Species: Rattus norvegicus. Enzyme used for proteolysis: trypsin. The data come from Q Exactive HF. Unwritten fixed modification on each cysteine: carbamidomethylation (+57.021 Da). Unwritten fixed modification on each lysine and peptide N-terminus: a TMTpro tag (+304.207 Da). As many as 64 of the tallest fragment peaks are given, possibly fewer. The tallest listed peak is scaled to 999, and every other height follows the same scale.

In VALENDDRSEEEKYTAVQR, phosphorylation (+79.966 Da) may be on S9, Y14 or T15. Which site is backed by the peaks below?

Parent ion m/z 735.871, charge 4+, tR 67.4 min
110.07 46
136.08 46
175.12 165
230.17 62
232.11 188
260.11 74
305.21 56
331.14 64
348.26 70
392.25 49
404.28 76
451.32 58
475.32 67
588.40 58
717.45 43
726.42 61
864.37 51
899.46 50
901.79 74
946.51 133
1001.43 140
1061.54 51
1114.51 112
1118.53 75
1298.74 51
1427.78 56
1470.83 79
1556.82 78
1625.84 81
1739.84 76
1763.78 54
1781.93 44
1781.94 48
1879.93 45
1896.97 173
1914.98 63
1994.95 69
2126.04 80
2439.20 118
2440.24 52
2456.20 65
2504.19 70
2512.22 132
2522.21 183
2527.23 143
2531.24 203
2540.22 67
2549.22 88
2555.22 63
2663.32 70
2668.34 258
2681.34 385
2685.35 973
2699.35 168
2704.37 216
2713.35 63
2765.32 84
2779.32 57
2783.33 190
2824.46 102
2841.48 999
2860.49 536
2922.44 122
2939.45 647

VALENDDRS[Phospho]EEEKYTAVQR, with S9 as the site. Compatible with y8 at 1298.74, y9 at 1427.78 and y10 at 1556.82: S9. Not compatible: Y14. There is a fit between y8 at 1298.74, y9 at 1427.78 and y10 at 1556.82 and S9, and none between y8 at 1298.74, y9 at 1427.78 and y10 at 1556.82 and T15.

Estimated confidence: firm
Fragment matches:
Y immonium 136.08
y1 175.12
cleaved tag 305.21
b1 404.28
b2 475.32
b3 588.40
b4 717.45
b6 946.51
b7 1061.54
y8 1298.74
y9 1427.78
y10 1556.82
y11-H3PO4 1625.84
y12-H3PO4 1781.94
y12 1879.93
y13-H3PO4 1896.97
y13 1994.95
y15-H3PO4 2126.04
y18-H3PO4 2439.20
b16-NH3 2522.21